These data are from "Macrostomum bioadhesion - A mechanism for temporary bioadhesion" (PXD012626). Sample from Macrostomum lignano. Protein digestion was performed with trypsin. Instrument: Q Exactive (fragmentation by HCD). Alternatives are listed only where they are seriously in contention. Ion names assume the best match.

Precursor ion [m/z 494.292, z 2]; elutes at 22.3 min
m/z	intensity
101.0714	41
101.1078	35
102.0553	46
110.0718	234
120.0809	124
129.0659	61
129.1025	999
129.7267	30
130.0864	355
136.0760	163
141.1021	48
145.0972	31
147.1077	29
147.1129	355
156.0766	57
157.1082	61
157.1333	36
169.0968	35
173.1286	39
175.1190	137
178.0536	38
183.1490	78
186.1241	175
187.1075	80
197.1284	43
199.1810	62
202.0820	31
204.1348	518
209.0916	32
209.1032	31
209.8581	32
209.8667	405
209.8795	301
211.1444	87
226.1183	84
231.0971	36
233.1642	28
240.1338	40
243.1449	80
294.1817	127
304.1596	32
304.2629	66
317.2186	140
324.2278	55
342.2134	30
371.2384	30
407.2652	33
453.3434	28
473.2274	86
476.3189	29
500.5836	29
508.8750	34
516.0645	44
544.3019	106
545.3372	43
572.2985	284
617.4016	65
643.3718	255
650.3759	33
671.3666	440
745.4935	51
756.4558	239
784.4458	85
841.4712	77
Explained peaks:
* 147.1129 = y1
* 204.1348 = y2
* 317.2186 = y3
* 473.2274 = b4
* 572.2985 = b5
* 671.3666 = b6
* 784.4458 = b7
* 841.4712 = b8
* 129.1025 = y1-18
* 130.0864 = y1-17
* 186.1241 = y2-18
* 187.1075 = y2-17
* 544.3019 = a5
* 643.3718 = a6
* 756.4558 = a7
* 101.1078 = imm(K)
Proposed peptide: RC[Carbamidomethyl]VGVVIGK
Estimated confidence: 99%
Modifications: carbamidomethylation on C2
Formula: C42H78N14O11S
Monoisotopic mass: 986.5695 Da
Cleavages seen: 5 of 8
Order taken from the database: R1-G4